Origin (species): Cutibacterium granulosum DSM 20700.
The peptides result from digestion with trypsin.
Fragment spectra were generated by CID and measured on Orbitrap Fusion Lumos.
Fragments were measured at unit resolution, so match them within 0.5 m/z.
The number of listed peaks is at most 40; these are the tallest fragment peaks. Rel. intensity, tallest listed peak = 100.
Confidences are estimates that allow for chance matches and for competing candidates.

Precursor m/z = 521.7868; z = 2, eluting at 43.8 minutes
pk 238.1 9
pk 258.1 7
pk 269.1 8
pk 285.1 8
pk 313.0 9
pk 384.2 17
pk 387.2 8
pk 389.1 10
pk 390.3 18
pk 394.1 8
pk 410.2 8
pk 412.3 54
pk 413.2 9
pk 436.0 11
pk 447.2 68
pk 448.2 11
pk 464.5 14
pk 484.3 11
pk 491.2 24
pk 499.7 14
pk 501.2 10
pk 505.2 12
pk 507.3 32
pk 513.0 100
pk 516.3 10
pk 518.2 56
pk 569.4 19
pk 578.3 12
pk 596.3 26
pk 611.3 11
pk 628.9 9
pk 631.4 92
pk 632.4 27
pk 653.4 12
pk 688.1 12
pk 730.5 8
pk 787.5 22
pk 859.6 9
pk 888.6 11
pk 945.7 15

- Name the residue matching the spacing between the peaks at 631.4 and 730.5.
  The gap equals 99.1 and corresponds to valine (V), which has a residue mass of 99.1.

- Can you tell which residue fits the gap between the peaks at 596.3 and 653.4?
  The gap comes to 57.1. The residue that fits is glycine (G), residue mass 57.0.

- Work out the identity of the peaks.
  390.3  y4
447.2  y5
518.2  y6
631.4  y7
730.5  y8
787.5  y9
888.6  y10
412.3  b5
596.3  b7
653.4  b8
238.1  b3-H2O
507.3  b6-H2O
578.3  b7-H2O
285.1  a4
384.2  a5
513.0  p-H2O++
413.2  b5 iso1
448.2  y5 iso1
632.4  y7 iso1

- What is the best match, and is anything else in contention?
  PGTGVIAGGSAR - 99%

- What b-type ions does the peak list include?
  b5, b7 and b8.

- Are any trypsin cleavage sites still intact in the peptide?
  No missed cleavages.

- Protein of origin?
  Small ribosomal subunit protein uS5 (rpsE, U1ETP5), residues 122 to 133.

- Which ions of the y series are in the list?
  y4, y5, y6, y7, y8, y9 and y10.